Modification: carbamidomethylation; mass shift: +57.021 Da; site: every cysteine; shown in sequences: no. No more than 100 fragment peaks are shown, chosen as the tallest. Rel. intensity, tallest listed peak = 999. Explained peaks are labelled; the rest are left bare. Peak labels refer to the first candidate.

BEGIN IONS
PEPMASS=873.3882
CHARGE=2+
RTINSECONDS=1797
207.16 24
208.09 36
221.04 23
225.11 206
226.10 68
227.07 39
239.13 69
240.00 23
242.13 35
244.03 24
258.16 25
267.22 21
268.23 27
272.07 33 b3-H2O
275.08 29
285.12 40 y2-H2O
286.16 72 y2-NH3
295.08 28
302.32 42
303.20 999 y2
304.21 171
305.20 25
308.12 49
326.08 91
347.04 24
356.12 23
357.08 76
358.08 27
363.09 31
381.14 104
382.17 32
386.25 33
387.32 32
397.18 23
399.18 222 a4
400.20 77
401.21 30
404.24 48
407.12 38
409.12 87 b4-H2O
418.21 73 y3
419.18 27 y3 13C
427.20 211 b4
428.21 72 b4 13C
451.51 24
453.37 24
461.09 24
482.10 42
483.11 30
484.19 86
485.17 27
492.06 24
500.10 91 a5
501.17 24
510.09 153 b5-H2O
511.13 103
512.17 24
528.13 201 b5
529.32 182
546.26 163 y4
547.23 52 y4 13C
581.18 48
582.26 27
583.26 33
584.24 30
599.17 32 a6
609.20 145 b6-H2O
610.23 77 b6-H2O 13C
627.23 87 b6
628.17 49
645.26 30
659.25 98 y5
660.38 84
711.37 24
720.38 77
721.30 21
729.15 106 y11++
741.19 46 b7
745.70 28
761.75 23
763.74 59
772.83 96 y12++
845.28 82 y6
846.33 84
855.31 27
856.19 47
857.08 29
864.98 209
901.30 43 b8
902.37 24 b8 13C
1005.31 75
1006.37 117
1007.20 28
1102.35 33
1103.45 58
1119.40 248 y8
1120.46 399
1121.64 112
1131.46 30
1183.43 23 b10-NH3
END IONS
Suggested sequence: SDSHTVNCWLQDQR
Probability: 99%
Mods: only the fixed ones
Elemental formula: C71H108N24O26S
Calculated monoisotopic mass: 1744.7587 Da
Bond coverage: 11 of 13
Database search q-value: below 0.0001
Taxon: Bacillus subtilis
Observed mass: 1744.762 Da
Order not shown by the fragments: S1-D2, Q13-R14

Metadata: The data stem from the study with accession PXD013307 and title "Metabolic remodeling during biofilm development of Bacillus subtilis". Sample source (organism): Bacillus subtilis subsp. subtilis NCIB 3610 = ATCC 6051 = DSM 10. Conditions of this sample: strain: NCIB 3610; material: pellicle biofilm cells; time: 32 h. Proteins were cut into peptides with trypsin. Note that fragmentation was by HCD. Fragment m/z values are accurate only to about 0.5.